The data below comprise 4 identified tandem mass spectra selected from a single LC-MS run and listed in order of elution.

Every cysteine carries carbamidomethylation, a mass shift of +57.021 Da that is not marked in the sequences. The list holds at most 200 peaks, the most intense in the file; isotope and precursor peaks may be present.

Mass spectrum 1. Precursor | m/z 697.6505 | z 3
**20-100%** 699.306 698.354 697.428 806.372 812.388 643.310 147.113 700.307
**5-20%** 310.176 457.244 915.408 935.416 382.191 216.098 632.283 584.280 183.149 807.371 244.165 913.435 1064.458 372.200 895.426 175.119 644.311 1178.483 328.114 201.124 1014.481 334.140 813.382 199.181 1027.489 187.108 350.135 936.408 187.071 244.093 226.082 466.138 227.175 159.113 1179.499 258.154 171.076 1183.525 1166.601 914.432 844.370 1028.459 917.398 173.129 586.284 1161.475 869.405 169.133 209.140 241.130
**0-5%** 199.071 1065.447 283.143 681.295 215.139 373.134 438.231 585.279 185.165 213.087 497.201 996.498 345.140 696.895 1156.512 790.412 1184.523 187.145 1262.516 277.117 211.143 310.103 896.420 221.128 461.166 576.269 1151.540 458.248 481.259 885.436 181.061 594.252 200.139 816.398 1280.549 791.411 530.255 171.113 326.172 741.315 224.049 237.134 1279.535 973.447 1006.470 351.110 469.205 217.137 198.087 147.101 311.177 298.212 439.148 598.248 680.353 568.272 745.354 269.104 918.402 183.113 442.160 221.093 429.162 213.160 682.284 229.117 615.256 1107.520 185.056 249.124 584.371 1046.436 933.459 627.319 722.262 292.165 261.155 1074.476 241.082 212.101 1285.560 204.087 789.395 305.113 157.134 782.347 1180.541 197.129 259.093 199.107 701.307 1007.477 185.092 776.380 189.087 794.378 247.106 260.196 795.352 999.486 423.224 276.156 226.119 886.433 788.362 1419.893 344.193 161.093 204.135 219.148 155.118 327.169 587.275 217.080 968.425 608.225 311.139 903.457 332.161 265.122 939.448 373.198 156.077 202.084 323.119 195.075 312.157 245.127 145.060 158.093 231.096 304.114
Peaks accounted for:
* 147.113 = y1+
* 310.176 = y2+
* 457.244 = y3+
* 586.284 = y4+
* 643.310 = y5+
* 806.372 = y6+
* 935.416 = y7+
* 1064.458 = y8+
* 1178.483 = y9+
* 1279.535 = y10+
* 917.398 = y15++
* 258.154 = b2+
* 372.200 = b3+
* 584.280 = b5+
* 699.306 = b6+
* 812.388 = b7+
* 913.435 = b8+
* 1027.489 = b9+
* 1156.512 = b10+
* 1285.560 = b11+
* 292.165 = y2-H2O+
* 568.272 = y4-H2O+
* 788.362 = y6-H2O+
* 1046.436 = y8-H2O+
* 1161.475 = y9-NH3+
* 1262.516 = y10-NH3+
* 241.130 = b2-NH3+
* 681.295 = b6-H2O+
* 682.284 = b6-NH3+
* 794.378 = b7-H2O+
* 795.352 = b7-NH3+
* 895.426 = b8-H2O+
* 999.486 = a9+
* 185.092 = internal PD-CO
* 187.071 = internal GE
* 187.145 = internal IT-CO
* 197.129 = internal IT-H2O
* 198.087 = internal TN-H2O
* 201.124 = internal DI-CO
* 212.101 = internal NP
* 213.087 = internal PD
* 215.139 = internal IT
* 216.098 = internal TN
* 221.093 = internal YG
* 226.082 = internal NE-H2O
* 229.117 = internal DI
* 231.096 = internal EE-CO
* 241.082 = internal EE-H2O
* 244.093 = internal NE
* 249.124 = internal EF-CO
* 259.093 = internal EE
* 277.117 = internal EF
* 283.143 = internal FY-CO
* 311.139 = internal FY
* 328.114 = internal PDD
* 334.140 = internal GEF
* 345.140 = internal TNE
* 350.135 = internal EYG
* 373.134 = internal NEE
* 442.160 = internal NPDD
* 497.201 = internal YGEF
* 311.177 = y2+ M+1
* 458.248 = y3+ M+1
* 585.279 = b5+ M+1
* 644.311 = y5+ M+1
* 700.307 = b6+ M+1
* 701.307 = b6+ M+2
* 807.371 = y6+ M+1
* 914.432 = b8+ M+1
* 1280.549 = y10+ M+1
Putative peptide: TRNPDDITNEEYGEFYK (almost certain, 99%)

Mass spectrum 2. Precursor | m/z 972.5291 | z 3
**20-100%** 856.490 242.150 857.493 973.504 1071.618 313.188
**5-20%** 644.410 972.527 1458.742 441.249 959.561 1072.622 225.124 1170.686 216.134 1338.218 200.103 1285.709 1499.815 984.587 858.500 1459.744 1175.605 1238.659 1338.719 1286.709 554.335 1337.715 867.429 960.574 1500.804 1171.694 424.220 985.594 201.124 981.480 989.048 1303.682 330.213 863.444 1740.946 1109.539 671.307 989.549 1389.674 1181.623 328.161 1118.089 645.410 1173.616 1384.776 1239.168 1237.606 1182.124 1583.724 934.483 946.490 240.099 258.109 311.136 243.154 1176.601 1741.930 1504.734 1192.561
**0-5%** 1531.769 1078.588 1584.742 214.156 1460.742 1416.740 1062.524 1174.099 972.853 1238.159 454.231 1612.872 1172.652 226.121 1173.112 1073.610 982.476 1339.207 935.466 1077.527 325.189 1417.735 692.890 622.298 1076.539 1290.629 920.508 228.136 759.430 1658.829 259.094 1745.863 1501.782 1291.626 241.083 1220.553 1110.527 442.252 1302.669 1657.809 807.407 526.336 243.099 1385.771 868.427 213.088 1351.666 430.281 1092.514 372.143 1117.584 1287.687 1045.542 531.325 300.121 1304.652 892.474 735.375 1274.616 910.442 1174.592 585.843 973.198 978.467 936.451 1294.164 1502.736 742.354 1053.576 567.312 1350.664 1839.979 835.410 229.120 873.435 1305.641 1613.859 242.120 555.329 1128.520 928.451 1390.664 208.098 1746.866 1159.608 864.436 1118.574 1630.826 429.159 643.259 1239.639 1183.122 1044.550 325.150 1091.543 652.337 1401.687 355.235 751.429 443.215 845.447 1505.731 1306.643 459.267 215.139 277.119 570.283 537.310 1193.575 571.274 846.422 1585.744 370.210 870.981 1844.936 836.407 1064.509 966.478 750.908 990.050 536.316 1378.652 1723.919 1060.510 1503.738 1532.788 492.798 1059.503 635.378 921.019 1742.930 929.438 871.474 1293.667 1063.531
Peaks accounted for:
* 430.281 = y4+
* 531.325 = y5+
* 644.410 = y6+
* 759.430 = y7+
* 856.490 = y8+
* 984.587 = y9+
* 492.798 = y9++
* 1071.618 = y10+
* 536.316 = y10++
* 1170.686 = y11+
* 585.843 = y11++
* 1285.709 = y12+
* 1384.776 = y13+
* 692.890 = y13++
* 1499.815 = y14+
* 1612.872 = y15+
* 1740.946 = y16+
* 870.981 = y16++
* 920.508 = y17++
* 989.048 = y18++
* 1117.584 = y20++
* 1181.623 = y21++
* 1238.159 = y22++
* 1337.715 = y24++
* 242.150 = b2+
* 313.188 = b3+
* 441.249 = b4+
* 554.335 = b5+
* 1076.539 = b9+
* 1175.605 = b10+
* 1303.682 = b11+
* 652.337 = b11++
* 1416.740 = b12+
* 1531.769 = b13+
* 1630.826 = b14+
* 1745.863 = b15+
* 873.435 = b15++
* 1844.936 = b16+
* 966.478 = b17++
* 1723.919 = y16-NH3+
* 1044.550 = y19-NH3++
* 1173.112 = y21-NH3++
* 1293.667 = y23-NH3++
* 225.124 = b2-NH3+
* 424.220 = b4-NH3+
* 537.310 = b5-NH3+
* 1059.503 = b9-NH3+
* 807.407 = b14-NH3++
* 864.436 = b15-H2O++
* 214.156 = a2+
* 526.336 = a5+
* 972.527 = parent+++
* 200.103 = internal QA
* 201.124 = internal ID-CO
* 213.088 = internal PD
* 215.139 = internal LT
* 216.134 = internal SK
* 228.136 = internal VQ
* 229.120 = internal ID
* 240.099 = internal QE-H2O
* 258.109 = internal QE
* 328.161 = internal QAQ
* 370.210 = internal QIQ
* 443.215 = internal IDVD
* 243.154 = b2+ M+1
* 442.252 = b4+ M+1
* 645.410 = y6+ M+1
* 857.493 = y8+ M+1
* 858.500 = y8+ M+2
* 972.853 = parent+++ M+1
* 985.594 = y9+ M+1
* 989.549 = y18++ M+1
* 990.050 = y18++ M+2
* 1060.510 = b9-NH3+ M+1
* 1072.622 = y10+ M+1
* 1118.089 = y20++ M+1
* 1171.694 = y11+ M+1
* 1173.616 = y21-NH3++ M+1
* 1176.601 = b10+ M+1
* 1182.124 = y21++ M+1
* 1238.659 = y22++ M+1
* 1239.168 = y22++ M+2
* 1286.709 = y12+ M+1
* 1294.164 = y23-NH3++ M+1
* 1338.218 = y24++ M+1
* 1338.719 = y24++ M+2
* 1385.771 = y13+ M+1
* 1417.735 = b12+ M+1
* 1746.866 = b15+ M+1
Putative peptide: LQAQIQEQHVQIDVDVSKPDLTAALR (almost certain, 99%)

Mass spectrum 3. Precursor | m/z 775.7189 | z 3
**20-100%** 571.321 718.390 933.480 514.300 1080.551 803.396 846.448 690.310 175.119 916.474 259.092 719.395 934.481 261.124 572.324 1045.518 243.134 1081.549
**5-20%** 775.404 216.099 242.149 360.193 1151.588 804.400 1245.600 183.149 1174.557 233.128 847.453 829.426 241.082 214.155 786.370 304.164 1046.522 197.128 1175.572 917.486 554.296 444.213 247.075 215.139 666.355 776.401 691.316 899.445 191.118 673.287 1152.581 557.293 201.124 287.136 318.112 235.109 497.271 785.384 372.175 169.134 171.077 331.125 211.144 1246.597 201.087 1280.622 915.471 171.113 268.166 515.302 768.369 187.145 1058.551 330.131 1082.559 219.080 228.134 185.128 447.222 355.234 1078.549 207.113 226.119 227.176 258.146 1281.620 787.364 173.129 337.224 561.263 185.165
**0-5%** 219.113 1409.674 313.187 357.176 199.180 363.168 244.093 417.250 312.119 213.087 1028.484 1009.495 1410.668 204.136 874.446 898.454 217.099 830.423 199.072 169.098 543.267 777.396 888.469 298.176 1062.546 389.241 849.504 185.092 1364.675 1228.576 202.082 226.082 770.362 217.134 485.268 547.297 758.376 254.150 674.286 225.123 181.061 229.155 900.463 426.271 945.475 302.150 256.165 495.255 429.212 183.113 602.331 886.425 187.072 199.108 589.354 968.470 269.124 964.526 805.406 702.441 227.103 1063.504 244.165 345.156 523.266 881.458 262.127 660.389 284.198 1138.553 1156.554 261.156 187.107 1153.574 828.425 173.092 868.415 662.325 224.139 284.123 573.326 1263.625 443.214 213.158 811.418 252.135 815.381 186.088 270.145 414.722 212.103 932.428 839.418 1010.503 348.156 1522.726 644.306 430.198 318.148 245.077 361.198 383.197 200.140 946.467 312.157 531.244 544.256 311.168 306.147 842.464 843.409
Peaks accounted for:
* 175.119 = y1+
* 304.164 = y2+
* 417.250 = y3+
* 514.300 = y4+
* 571.321 = y5+
* 718.390 = y6+
* 846.448 = y7+
* 933.480 = y8+
* 1080.551 = y9+
* 1151.588 = y10+
* 1280.622 = y11+
* 1409.674 = y12+
* 261.124 = b2+
* 360.193 = b3+
* 447.222 = b4+
* 561.263 = b5+
* 690.310 = b6+
* 803.396 = b7+
* 916.474 = b8+
* 1045.518 = b9+
* 1174.557 = b10+
* 1245.600 = b11+
* 287.136 = y2-NH3+
* 497.271 = y4-NH3+
* 554.296 = y5-NH3+
* 829.426 = y7-NH3+
* 414.722 = y7-H2O++
* 915.471 = y8-H2O+
* 1062.546 = y9-H2O+
* 429.212 = b4-H2O+
* 673.287 = b6-NH3+
* 785.384 = b7-H2O+
* 786.370 = b7-NH3+
* 899.445 = b8-NH3+
* 1156.554 = b10-H2O+
* 1228.576 = b11-NH3+
* 233.128 = a2+
* 775.404 = a7+
* 169.098 = internal VS-H2O
* 173.092 = internal EA-CO
* 183.149 = internal PI-CO
* 187.107 = internal VS
* 191.118 = internal AF-CO
* 199.180 = internal LL-CO
* 201.087 = internal EA
* 202.082 = internal SN
* 207.113 = internal FS-CO
* 211.144 = internal PI
* 215.139 = internal EL-CO
* 216.099 = internal SQ
* 217.099 = internal FS-H2O
* 219.113 = internal AF
* 225.123 = internal EL-H2O
* 226.082 = internal NE-H2O
* 227.176 = internal LL
* 235.109 = internal FS
* 241.082 = internal EE-H2O
* 243.134 = internal EL
* 244.093 = internal NE
* 259.092 = internal EE
* 268.166 = internal GPI
* 302.150 = internal FGP
* 306.147 = internal AFS
* 312.119 = internal EEA-H2O
* 330.131 = internal EEA
* 331.125 = internal SNE
* 345.156 = internal FSQ-H2O
* 348.156 = internal EAF
* 357.176 = internal NEL
* 363.168 = internal FSQ
* 372.175 = internal LEE
* 443.214 = internal LEEA
* 444.213 = internal SNEL
* 262.127 = b2+ M+1
* 361.198 = b3+ M+1
* 515.302 = y4+ M+1
* 572.324 = y5+ M+1
* 573.326 = y5+ M+2
* 674.286 = b6-NH3+ M+1
* 691.316 = b6+ M+1
* 719.395 = y6+ M+1
* 776.401 = a7+ M+1
* 804.400 = b7+ M+1
* 805.406 = b7+ M+2
* 830.423 = y7-NH3+ M+1
* 847.453 = y7+ M+1
* 934.481 = y8+ M+1
* 1046.522 = b9+ M+1
* 1081.549 = y9+ M+1
* 1082.559 = y9+ M+2
* 1246.597 = b11+ M+1
* 1281.620 = y11+ M+1
* 1410.668 = y12+ M+1
Putative peptide: PYVSNELLEEAFSQFGPIER (almost certain, 99%)

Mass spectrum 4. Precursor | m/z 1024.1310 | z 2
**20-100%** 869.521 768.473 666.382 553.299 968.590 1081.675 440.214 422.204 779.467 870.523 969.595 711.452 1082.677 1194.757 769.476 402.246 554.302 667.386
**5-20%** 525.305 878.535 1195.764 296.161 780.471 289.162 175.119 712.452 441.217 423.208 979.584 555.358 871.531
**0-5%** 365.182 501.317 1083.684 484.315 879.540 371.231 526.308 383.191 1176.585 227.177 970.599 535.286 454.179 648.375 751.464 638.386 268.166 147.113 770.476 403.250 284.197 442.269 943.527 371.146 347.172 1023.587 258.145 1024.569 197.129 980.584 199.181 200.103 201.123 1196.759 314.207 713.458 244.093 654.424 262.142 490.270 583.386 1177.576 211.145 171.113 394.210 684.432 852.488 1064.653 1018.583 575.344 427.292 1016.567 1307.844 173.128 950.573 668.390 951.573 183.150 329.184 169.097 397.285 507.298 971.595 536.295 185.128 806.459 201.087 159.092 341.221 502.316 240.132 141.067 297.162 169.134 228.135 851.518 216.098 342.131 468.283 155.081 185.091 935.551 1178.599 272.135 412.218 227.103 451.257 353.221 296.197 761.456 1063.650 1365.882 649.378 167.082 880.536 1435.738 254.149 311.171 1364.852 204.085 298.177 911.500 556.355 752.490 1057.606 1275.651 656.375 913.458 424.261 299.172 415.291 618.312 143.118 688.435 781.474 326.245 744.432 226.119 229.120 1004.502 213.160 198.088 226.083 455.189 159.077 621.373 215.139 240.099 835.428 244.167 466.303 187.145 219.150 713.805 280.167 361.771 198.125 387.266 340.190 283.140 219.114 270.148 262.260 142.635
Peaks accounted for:
* 175.119 = y1+
* 289.162 = y2+
* 402.246 = y3+
* 501.317 = y4+
* 711.452 = y6+
* 768.473 = y7+
* 869.521 = y8+
* 968.590 = y9+
* 1081.675 = y10+
* 1194.757 = y11+
* 1307.844 = y12+
* 654.424 = y12++
* 1364.852 = y13+
* 284.197 = b2+
* 272.135 = y2-NH3+
* 851.518 = y8-H2O+
* 852.488 = y8-NH3+
* 950.573 = y9-H2O+
* 1064.653 = y10-NH3+
* 666.382 = b6-NH3+
* 141.067 = internal AS-H2O
* 143.118 = internal GL-CO
* 155.081 = internal GP
* 159.077 = internal AS
* 171.113 = internal GL
* 173.128 = internal VT-CO
* 183.150 = internal PL-CO
* 185.128 = internal LA
* 198.088 = internal ASG-H2O
* 199.181 = internal LL-CO
* 201.123 = internal VT
* 211.145 = internal PL
* 213.160 = internal LV
* 216.098 = internal ASG
* 227.177 = internal LL
* 228.135 = internal LN
* 240.132 = internal SGL-H2O
* 258.145 = internal SGL
* 268.166 = internal GPL
* 296.197 = internal LVT-H2O
* 314.207 = internal LVT
* 326.245 = internal LLV
* 329.184 = internal LASG
* 371.231 = internal SGLL
* 427.292 = internal LLVT
* 403.250 = y3+ M+1
* 502.316 = y4+ M+1
* 667.386 = b6-NH3+ M+1
* 668.390 = b6-NH3+ M+2
* 712.452 = y6+ M+1
* 713.458 = y6+ M+2
* 769.476 = y7+ M+1
* 770.476 = y7+ M+2
* 870.523 = y8+ M+1
* 871.531 = y8+ M+2
* 951.573 = y9-H2O+ M+1
* 969.595 = y9+ M+1
* 970.599 = y9+ M+2
* 971.595 = y9+ M+3
* 1082.677 = y10+ M+1
* 1083.684 = y10+ M+2
* 1195.764 = y11+ M+1
* 1196.759 = y11+ M+2
Putative peptide: [+42.0106]-LKQLASGLLLVTGPLVLNR (highly likely, 90%)

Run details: The material is from Homo sapiens. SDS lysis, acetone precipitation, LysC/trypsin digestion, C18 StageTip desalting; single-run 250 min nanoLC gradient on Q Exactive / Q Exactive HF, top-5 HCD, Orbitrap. Sample details: material: cell line; strain: HEYA8. Spectra were acquired by HCD fragmentation.